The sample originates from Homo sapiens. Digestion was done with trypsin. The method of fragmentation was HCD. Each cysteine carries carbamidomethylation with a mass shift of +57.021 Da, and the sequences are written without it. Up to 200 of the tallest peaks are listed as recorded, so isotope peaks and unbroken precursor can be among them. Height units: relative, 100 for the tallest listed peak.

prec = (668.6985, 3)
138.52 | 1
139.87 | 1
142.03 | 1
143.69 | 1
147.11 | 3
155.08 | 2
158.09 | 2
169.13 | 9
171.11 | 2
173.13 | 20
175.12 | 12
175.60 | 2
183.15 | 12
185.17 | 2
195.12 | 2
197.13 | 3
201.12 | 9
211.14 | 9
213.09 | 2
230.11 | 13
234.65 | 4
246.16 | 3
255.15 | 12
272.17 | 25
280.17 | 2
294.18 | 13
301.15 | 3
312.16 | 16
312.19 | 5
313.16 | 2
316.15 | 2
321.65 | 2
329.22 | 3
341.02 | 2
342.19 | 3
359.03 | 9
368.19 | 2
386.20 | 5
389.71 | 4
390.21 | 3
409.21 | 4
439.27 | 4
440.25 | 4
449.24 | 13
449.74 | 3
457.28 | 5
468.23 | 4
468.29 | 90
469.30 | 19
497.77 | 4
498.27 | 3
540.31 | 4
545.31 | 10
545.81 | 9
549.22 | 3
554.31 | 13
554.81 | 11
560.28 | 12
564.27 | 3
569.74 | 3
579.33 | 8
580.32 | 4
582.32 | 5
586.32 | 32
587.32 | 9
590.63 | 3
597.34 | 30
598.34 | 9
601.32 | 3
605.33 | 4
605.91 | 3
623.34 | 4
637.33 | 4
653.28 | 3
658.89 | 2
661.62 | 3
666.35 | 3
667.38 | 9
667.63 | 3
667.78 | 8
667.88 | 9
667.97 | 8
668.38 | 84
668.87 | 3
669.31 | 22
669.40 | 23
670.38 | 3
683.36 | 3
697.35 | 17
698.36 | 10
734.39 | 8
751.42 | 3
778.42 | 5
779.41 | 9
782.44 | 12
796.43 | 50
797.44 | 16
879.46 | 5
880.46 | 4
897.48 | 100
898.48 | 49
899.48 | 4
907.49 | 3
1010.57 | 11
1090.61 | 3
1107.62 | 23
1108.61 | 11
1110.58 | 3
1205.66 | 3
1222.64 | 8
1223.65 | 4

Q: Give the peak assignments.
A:
* 897.48 = b8
* 468.29 = y4
* 796.43 = y7
* 898.48 = b8 iso1
* 586.32 = b5
* 597.34 = y5
* 272.17 = y2
* 173.13 = a2
* 469.30 = y4 iso1
* 312.16 = PVD internal
* 797.44 = y7 iso1
* 294.18 = PVP internal
* 230.11 = TQ internal
* 449.24 = b8 2+
* 554.31 = b10 2+
* 255.15 = y2-NH3
* 175.12 = y1
* 183.15 = PL-CO internal
* 782.44 = b7
* 1010.57 = y9
* 554.81 = b10 2+ iso1
* 545.31 = b10-H2O 2+
* 211.14 = PL internal
* 779.41 = y7-NH3
* 598.34 = y5 iso1
* 545.81 = b10-H2O 2+ iso1
* 201.12 = b2
* 587.32 = b5 iso1
* 169.13 = PV-CO internal
* 1222.64 = y11
* 579.33 = y5-H2O
* 778.42 = y7-H2O
* 312.19 = b3-NH3
* 457.28 = b4
* 386.20 = KQE internal
* 879.46 = b8-H2O
* 440.25 = b4-NH3
* 409.21 = PVDP internal
* 1223.65 = y11 iso1
* 234.65 = y4 2+
* 497.77 = b9 2+
* 389.71 = y7-H2O 2+
* 439.27 = b4-H2O
* 899.48 = b8 iso2
* 623.34 = PVDPLT internal
* 342.19 = b6 2+
* 449.74 = b8 2+ iso1
* 498.27 = b9 2+ iso1
* 197.13 = PV internal
* 301.15 = TQA internal
* 666.35 = b6-NH3
* 390.21 = y7-H2O 2+ iso1
* 329.22 = b3
* 313.16 = PVD internal iso1
* 368.19 = KQE-H2O internal
* 213.09 = DP internal
* 158.09 = y1-NH3

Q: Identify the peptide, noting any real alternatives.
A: SIKQEPVDPLTQAEPVPR, 99%

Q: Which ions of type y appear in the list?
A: y1, y2, y4, y5, y7, y9 and y11.

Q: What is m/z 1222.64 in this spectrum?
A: You are looking at y11 at m/z 1222.64, which corresponds to the last 11 residues (DPLTQAEPVPR), charge 1+.

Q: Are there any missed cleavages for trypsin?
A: Missed cleavage count: 1; located after K3.

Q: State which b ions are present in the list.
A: b2, b3, b4, b5, b6, b7, b8, b9 and b10.